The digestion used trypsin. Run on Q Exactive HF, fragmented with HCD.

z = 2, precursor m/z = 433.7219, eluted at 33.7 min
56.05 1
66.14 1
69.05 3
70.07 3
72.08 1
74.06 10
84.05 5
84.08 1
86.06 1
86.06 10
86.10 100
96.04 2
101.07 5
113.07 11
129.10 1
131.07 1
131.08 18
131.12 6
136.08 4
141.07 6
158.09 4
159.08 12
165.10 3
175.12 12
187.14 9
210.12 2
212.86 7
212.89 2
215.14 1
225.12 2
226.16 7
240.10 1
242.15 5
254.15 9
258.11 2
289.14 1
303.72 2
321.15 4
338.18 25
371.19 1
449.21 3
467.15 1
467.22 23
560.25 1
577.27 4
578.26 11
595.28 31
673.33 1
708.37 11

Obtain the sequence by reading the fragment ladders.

The precursor is at m/z 433.7219, its charge is 2+, and its neutral mass is 865.429 Da.

The y series is read from the C-terminus and starts from water plus a proton (19.018):
y1 175.12: +156.10 = R
y2 338.18: +163.06 = Y
y3 467.22: +129.04 = E
y4 595.28: +128.06 = Q
y5 708.37: +113.09 = L/I
MH+ - last y ion: 158.07 = a gap consistent with A + S, or G + T

Putting the steps together: [158.07]LQEYR. This is not a full sequence. Each L may be isoleucine.

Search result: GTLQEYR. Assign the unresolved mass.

GT weighs 158.069, for the gap of 158.07.
Peptide mass: 865.429 Da (calculated).

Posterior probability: 99%
Fragment annotation:
Imm-L/I 86.10
y4 595.28
y2 338.18
y3 467.22
a2 131.08
y1 175.12
b2 159.08
y4-NH3 578.26
y5 708.37
Imm-T 74.06
b3-H2O 254.15
int(TL-CO) 187.14
b2-H2O 141.07
int(LQ) 242.15
Imm-E-H2O 84.05
Imm-Q 101.07
Imm-Y 136.08
y2-NH3 321.15
y4-H2O 577.27
y1-NH3 158.09
y3-H2O 449.21
int(QE) 258.11
int(TL) 215.14
int(LQE) 371.19
int(QE-H2O) 240.10
y4-H2O^2+ 289.14